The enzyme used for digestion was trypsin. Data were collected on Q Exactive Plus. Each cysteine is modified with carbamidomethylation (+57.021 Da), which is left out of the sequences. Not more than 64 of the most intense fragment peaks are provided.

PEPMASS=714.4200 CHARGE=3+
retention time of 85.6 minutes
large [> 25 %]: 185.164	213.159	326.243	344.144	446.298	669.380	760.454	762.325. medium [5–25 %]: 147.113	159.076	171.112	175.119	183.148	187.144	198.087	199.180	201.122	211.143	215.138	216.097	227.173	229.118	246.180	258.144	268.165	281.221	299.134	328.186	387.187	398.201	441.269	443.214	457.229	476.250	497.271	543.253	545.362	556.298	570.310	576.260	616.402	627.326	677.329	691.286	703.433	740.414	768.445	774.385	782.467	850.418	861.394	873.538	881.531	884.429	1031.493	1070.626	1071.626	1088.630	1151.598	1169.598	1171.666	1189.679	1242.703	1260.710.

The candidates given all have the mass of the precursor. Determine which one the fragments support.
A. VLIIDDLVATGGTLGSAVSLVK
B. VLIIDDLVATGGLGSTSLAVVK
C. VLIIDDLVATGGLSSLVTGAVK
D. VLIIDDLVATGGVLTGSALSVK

A, sequence VLIIDDLVATGGTLGSAVSLVK.

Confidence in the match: 99%
Labelled peaks: y1 = 147.113; y2 = 246.180; y4 = 446.298; y5 = 545.362; y6 = 616.402; y7 = 703.433; y8 = 760.454; y9 = 873.538; y12 = 1088.630; y13 = 1189.679; y14 = 1260.710; b2 = 213.159; b3 = 326.243; b6 = 669.380; b7 = 782.467; b8 = 881.531; y4-NH3(2+) = 215.138; y12-H2O = 1070.626; y13-H2O = 1171.666; y14-H2O = 1242.703; a2 = 185.164; internal TG = 159.076; internal VA = 171.112; internal TGG-H2O = 198.087; internal LI-CO = 199.180; internal SL = 201.122; internal TGG = 216.097; internal LI = 227.173; internal ID = 229.118; internal LGS = 258.144; internal DLV = 328.186; internal IDD = 344.144; internal DDLV = 443.214; internal IIDD = 457.229; y12-H2O M+1 = 1071.626